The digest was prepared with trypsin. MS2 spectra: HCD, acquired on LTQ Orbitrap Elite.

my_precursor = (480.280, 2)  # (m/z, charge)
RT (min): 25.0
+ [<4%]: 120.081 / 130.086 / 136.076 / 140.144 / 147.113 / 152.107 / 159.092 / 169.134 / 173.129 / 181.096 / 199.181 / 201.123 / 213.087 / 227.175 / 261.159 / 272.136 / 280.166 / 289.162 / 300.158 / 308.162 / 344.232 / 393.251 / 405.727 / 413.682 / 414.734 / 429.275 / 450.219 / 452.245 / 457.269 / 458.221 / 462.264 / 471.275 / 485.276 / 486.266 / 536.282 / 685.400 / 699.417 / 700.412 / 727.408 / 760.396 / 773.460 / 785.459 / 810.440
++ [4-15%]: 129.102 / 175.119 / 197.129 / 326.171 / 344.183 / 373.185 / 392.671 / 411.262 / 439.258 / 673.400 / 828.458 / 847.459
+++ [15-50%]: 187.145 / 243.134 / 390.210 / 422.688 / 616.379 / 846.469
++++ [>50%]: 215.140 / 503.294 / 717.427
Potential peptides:
- LETIITNR (prob. 0.99)
Calculated mass: 958.5447 Da; Backbone bonds with an ion: 7 of 7; Observed mass: 958.545 Da; Order not fixed by the main ion series: none
Identified fragments: {"175.12": "y1", "289.16": "y2", "390.21": "y3", "503.29": "y4", "616.38": "y5", "717.43": "y6", "846.47": "y7", "243.13": "b2", "344.18": "b3", "457.27": "b4", "272.14": "y2-NH3", "373.19": "y3-NH3", "486.27": "y4-NH3", "699.42": "y6-H2O", "828.46": "y7-H2O", "414.73": "y7-H2O 2+", "326.17": "b3-H2O", "439.26": "b4-H2O", "215.14": "a2", "429.28": "a4", "471.28": "prec-H2O 2+", "199.18": "int(II-CO)", "227.18": "int(II)"}